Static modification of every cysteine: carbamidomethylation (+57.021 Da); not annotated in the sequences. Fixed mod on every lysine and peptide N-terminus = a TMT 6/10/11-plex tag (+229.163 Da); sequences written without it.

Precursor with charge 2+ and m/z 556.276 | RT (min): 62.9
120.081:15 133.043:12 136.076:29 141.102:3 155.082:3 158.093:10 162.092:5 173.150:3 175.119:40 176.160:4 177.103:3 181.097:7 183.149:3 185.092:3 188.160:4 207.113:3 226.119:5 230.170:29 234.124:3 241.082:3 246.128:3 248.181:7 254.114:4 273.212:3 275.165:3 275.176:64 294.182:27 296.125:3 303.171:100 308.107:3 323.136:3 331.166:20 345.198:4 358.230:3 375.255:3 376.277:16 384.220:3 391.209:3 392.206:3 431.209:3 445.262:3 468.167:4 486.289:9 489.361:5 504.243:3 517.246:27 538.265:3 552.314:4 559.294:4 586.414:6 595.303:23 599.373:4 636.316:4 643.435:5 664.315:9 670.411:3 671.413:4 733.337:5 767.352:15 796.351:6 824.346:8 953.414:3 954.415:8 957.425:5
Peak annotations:
120.081,imm. F
133.043,imm. C(cam)
158.093,y1-NH3
175.119,y1
230.170,cleaved tag
345.198,b1
431.209,y3-NH3
517.246,b3
595.303,y4
636.316,a4
664.315,b4
767.352,y6
796.351,a5
824.346,b5
Proposed peptide: DGDFCIR (95%)
PTMs: only the fixed ones
Molecular formula: C44[13C]4H75N12[15N]O15S
Calculated monoisotopic mass: 1110.5331 Da
Observed mass: 1110.537 Da

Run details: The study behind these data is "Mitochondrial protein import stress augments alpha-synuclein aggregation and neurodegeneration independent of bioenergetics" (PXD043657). Species sampled: Mus musculus. Recorded for this sample: material: spinal cord, Triton X-100 insoluble fraction; extract: 0.5% Triton X-100 insoluble fraction. The protease here was trypsin. Tandem mass spectra were obtained on Orbitrap Fusion Lumos.